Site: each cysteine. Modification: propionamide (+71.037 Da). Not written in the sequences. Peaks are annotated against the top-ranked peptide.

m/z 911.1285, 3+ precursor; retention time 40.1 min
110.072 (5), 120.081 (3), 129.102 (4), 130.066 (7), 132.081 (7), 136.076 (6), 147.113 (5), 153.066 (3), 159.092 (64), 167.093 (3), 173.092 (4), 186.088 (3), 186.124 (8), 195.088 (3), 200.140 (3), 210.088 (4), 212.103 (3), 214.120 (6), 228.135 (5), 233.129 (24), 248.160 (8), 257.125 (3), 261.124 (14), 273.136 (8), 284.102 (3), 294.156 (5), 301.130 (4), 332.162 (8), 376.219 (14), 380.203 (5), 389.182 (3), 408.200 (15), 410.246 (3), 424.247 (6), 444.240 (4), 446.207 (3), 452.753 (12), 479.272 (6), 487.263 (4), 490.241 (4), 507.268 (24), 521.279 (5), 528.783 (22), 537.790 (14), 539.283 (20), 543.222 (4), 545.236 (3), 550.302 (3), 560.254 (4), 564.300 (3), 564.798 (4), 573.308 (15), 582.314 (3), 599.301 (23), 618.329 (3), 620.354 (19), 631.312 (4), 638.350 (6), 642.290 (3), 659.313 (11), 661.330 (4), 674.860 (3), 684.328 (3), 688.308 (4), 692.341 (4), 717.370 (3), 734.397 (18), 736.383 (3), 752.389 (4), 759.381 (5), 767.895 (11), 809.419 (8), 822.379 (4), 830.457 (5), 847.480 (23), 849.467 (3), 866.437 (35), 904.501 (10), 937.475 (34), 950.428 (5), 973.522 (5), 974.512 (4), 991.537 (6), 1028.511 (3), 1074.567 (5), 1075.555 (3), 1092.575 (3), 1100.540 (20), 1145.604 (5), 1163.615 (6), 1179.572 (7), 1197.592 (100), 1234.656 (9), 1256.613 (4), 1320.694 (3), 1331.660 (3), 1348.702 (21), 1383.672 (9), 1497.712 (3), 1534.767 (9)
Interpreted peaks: 147.113 y1 | 248.160 y2 | 376.219 y4 | 539.283 y5 | 638.350 y6 | 752.389 y7 | 809.419 y8 | 866.437 y9 | 937.475 y10 | 1100.540 y11 | 1197.592 y12 | 599.301 y12²⁺ | 1383.672 y13 | 692.341 y13²⁺ | 1497.712 y14 | 214.120 b2 | 408.200 b4 | 507.268 b5 | 620.354 b6 | 734.397 b7 | 847.480 b8 | 424.247 b8²⁺ | 904.501 b9 | 452.753 b9²⁺ | 991.537 b10 | 1092.575 b11 | 1163.615 b12 | 582.314 b12²⁺ | 1234.656 b13 | 1348.702 b14 | 674.860 b14²⁺ | 1534.767 b15 | 767.895 b15²⁺ | 129.102 y1-H2O | 521.279 y5-H2O | 1179.572 y12-H2O | 490.241 b5-NH3 | 717.370 b7-NH3 | 830.457 b8-NH3 | 444.240 b9-NH3²⁺ | 973.522 b10-H2O | 974.512 b10-NH3 | 487.263 b10-H2O²⁺ | 1074.567 b11-H2O | 1075.555 b11-NH3 | 537.790 b11-H2O²⁺ | 1145.604 b12-H2O | 573.308 b12-H2O²⁺ | 1331.660 b14-NH3 | 759.381 b15-NH3²⁺ | 186.124 a2 | 380.203 a4 | 479.272 a5 | 167.093 int. GH-CO | 173.092 int. TA | 186.088 int. AN | 195.088 int. GH | 200.140 int. IN-CO | 228.135 int. IN | 233.129 int. PY-CO | 257.125 int. AAN | 261.124 int. PY | 273.136 int. NW-CO | 294.156 int. VGH | 301.130 int. NW | 332.162 int. PYA | 389.182 int. PYAG | 446.207 int. PYAGG | 110.072 immonium H | 136.076 immonium Y | 159.092 immonium W
Peptide candidates: {"NVGHVINIGSTAANWPYAGGNVYGATK": "99%"}
Mass error: +4.5 ppm; Intensity explained: 85%; Bond coverage: 23 of 26; Precursor neutral mass: 2730.364 Da

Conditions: Digestion protease: trypsin. The spectra were recorded on Q Exactive.